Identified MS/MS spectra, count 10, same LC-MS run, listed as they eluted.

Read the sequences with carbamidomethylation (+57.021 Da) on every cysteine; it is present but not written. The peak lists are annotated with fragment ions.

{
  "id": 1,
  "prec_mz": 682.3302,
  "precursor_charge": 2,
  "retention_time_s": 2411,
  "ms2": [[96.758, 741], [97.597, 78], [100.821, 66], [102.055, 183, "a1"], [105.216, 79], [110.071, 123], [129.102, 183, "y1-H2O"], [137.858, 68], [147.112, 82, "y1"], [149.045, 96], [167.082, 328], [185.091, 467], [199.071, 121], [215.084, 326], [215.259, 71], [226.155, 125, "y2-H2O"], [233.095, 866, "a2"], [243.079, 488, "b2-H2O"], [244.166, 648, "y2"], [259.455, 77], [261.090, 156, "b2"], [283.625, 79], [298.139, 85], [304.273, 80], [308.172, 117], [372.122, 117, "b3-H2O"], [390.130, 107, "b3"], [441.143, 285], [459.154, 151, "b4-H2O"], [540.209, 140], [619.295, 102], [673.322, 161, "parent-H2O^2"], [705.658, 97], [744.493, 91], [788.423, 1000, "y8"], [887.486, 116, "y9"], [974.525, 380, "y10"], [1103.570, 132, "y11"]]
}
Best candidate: EMESVGSNTGKPK
Confidence: 0.99

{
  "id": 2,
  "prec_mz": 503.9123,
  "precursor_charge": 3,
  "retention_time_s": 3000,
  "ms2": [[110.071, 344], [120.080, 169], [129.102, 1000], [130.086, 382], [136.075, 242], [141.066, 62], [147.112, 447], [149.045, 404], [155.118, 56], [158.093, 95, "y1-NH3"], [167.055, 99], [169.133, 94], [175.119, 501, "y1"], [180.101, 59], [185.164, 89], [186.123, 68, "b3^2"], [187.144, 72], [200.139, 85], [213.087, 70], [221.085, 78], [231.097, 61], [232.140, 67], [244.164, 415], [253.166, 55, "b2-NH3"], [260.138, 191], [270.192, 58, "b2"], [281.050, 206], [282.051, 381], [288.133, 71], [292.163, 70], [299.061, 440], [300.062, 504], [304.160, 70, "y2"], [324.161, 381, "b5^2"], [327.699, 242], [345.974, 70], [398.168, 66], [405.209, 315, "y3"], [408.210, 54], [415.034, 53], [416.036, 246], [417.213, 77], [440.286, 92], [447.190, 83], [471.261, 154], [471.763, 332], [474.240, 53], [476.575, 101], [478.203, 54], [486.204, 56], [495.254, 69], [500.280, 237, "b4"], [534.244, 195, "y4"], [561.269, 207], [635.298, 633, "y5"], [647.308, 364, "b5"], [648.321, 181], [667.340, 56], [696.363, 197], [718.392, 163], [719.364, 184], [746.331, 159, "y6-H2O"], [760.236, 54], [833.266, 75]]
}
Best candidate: IRTEM[Oxidation]VETETER
Confidence: 0.99

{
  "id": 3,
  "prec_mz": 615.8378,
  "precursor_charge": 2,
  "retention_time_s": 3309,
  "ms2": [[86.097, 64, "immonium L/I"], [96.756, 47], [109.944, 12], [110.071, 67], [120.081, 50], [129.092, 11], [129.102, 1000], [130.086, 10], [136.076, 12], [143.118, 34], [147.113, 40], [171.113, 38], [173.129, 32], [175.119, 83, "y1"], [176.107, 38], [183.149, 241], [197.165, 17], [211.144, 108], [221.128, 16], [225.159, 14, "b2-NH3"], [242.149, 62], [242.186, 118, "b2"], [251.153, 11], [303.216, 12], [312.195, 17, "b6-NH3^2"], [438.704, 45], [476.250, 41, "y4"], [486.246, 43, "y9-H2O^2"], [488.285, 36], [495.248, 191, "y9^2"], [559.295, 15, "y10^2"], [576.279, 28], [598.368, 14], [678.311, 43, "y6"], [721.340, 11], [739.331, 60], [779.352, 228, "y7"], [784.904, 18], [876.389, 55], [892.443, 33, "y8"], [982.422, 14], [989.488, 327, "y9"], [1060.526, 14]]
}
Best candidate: LKPITSDATER
Confidence: 0.99

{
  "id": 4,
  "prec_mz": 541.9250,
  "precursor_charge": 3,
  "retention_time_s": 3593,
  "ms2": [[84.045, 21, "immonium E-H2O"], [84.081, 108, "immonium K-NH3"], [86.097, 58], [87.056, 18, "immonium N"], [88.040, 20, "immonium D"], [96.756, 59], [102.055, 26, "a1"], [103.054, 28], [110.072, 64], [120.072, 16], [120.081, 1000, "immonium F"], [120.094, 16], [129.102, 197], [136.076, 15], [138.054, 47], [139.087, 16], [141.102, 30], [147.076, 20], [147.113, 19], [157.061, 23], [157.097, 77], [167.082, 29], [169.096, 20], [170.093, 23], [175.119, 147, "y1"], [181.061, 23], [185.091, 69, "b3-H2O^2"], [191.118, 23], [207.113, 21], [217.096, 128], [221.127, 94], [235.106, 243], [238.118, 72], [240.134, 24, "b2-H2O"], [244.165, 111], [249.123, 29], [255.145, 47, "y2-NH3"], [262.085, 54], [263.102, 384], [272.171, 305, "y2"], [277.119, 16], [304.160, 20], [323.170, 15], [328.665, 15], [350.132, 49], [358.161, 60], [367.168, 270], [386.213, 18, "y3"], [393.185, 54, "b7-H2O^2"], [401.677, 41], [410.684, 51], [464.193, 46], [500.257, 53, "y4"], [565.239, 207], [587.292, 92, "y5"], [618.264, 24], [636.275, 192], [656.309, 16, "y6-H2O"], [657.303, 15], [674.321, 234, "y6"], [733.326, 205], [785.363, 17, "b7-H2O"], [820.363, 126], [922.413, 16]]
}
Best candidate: EKEDTVTFSSNNPR
Confidence: 0.90
Probably co-isolated: FDSPATCER (2+), giving b2 263.102, y2 304.160, b3 350.132, y3 464.193, y4 565.239, y5 636.275, y6 733.326, y7 820.363

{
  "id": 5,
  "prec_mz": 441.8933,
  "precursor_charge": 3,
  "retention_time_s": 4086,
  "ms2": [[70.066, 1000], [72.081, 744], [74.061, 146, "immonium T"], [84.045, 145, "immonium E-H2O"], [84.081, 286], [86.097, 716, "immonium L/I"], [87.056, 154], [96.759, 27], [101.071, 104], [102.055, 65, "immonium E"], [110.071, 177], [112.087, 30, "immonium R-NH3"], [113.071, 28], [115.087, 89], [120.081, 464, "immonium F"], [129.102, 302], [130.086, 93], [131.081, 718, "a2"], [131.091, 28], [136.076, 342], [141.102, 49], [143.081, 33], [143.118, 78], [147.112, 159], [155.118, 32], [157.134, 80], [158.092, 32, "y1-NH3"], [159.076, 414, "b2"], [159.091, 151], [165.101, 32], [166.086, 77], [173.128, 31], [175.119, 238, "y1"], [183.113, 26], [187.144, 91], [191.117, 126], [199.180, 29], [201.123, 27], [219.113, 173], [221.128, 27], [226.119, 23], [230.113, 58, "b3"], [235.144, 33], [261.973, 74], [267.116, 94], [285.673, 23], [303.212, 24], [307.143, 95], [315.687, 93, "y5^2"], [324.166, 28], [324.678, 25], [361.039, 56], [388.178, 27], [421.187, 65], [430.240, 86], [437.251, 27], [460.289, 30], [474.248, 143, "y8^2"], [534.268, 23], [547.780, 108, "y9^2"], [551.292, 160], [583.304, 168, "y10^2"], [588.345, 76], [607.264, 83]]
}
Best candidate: SAAFTTDREGLR
Confidence: 0.90
Probably co-isolated: VSHLNPAWNCK (3+), giving y1 147.112, y2 307.143, b3 324.166, y3 421.187, b4 437.251, b5 551.292, y4 607.264

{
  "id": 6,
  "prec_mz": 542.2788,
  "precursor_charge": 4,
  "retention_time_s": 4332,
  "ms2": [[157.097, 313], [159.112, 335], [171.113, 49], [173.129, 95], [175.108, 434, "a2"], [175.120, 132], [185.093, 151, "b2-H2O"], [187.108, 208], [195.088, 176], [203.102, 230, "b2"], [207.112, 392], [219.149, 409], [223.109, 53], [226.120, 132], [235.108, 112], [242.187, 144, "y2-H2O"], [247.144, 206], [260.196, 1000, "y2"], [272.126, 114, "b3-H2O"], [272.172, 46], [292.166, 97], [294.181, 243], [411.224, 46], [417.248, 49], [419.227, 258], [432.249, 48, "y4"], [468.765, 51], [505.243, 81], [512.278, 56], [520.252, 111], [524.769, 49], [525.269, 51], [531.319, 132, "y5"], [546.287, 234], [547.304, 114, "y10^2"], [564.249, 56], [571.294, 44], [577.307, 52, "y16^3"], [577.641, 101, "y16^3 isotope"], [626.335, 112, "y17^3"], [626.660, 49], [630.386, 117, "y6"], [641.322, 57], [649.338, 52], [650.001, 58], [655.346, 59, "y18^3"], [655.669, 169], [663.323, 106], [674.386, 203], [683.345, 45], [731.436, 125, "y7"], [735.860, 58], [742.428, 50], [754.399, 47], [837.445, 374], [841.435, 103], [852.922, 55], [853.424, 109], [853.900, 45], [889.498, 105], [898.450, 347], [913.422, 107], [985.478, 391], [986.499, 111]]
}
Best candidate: TTSFADNHAKPQHTVVGDLK
Confidence: 0.90
Probably co-isolated: VSGSLETTYK (2+), giving b2 187.108, y3 411.224, y4 512.278, y5 641.322, y6 754.399, y7 841.435

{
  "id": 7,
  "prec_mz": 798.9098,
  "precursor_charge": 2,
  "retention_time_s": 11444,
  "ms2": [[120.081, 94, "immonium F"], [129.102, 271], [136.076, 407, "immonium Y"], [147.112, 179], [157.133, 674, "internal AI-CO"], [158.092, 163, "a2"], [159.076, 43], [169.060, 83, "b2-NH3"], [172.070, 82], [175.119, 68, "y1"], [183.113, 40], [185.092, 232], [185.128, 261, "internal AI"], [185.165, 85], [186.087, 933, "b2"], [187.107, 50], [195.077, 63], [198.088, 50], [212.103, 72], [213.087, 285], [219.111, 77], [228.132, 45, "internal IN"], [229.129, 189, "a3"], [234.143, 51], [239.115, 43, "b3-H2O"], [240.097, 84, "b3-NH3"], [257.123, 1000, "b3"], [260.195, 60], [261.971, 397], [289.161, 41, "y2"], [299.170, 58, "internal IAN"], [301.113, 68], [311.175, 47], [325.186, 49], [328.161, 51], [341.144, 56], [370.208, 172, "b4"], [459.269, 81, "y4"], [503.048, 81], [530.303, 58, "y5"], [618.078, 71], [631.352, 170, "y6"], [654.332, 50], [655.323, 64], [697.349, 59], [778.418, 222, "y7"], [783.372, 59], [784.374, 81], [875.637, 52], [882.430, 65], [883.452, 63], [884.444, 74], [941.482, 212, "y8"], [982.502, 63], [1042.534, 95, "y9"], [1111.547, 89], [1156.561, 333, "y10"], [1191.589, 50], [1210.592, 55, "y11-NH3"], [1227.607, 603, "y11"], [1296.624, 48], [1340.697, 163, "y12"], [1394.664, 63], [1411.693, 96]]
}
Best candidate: NAAIANTYFTAGINR
Confidence: 0.99

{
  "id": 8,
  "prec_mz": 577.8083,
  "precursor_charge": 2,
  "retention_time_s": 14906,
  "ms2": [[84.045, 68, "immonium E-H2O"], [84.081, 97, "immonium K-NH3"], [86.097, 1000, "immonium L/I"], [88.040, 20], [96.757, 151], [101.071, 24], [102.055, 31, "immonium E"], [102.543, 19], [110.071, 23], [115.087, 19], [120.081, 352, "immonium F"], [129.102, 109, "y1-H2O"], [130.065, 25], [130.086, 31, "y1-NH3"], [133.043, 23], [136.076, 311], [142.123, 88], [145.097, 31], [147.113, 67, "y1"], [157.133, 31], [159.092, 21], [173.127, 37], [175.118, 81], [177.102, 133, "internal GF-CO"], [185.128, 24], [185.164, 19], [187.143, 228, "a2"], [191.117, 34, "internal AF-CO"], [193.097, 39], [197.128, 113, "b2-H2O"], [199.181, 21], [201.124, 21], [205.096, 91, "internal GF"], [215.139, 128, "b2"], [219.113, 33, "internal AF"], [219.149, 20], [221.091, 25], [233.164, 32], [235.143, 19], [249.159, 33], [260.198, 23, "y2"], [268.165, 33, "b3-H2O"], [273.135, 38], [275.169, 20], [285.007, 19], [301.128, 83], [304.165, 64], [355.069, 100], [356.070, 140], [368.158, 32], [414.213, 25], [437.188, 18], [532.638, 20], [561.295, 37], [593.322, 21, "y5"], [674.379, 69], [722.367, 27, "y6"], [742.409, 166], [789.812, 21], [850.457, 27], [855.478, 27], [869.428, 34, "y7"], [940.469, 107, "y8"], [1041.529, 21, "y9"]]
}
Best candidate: ITAFEEGFLK
Confidence: 0.99

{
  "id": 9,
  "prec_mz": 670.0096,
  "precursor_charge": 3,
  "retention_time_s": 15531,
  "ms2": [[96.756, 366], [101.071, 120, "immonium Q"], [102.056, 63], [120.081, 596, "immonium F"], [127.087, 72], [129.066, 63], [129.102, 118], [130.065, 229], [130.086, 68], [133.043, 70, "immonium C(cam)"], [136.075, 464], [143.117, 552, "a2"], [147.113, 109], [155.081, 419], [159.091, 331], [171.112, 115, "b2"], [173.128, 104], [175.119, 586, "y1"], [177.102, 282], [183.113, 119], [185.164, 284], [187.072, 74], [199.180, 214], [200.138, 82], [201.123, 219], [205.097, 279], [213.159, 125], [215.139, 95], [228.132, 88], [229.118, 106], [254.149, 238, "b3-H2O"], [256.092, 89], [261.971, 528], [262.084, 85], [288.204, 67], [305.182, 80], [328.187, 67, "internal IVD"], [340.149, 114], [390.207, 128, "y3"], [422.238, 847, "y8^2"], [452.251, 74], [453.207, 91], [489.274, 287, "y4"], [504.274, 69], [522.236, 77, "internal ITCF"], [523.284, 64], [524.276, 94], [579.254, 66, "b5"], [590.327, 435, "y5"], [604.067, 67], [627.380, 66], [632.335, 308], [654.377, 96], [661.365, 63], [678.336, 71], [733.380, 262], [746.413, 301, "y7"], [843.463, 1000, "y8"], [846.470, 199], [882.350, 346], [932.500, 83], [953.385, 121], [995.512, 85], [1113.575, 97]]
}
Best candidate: GITCFIVDASTPGVTVSQR
Confidence: 0.90

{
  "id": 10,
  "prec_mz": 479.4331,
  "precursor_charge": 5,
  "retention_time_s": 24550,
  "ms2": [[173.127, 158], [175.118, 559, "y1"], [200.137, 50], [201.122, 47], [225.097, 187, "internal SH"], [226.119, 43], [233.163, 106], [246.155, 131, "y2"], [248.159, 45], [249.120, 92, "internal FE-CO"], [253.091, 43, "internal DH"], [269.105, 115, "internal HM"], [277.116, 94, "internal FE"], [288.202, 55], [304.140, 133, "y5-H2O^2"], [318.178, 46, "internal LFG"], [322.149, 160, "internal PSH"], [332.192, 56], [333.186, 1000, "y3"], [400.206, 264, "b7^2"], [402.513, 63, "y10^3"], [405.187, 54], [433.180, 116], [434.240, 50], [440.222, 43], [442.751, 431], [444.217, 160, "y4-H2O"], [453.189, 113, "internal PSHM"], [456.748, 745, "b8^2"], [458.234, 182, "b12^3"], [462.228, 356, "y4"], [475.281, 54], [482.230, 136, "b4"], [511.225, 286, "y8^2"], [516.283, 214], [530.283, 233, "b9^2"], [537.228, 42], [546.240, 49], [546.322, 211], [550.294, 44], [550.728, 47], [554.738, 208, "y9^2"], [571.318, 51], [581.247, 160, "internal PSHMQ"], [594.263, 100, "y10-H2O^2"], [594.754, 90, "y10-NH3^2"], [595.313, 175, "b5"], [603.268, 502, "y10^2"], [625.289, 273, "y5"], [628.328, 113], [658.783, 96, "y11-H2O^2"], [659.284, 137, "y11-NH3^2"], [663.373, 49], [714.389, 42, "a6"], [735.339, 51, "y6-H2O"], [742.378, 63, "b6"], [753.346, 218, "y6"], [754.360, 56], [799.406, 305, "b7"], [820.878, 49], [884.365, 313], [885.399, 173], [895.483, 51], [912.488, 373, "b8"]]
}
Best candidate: KTDHLFGLFEPSHMQYESAR
Confidence: 0.99

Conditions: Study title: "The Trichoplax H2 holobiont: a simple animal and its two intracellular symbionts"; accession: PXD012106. Origin (species): Trichoplax sp. H2. Sample details: material: whole animals. Enzyme used for proteolysis: trypsin. Which instrument and fragmentation? Q Exactive and HCD.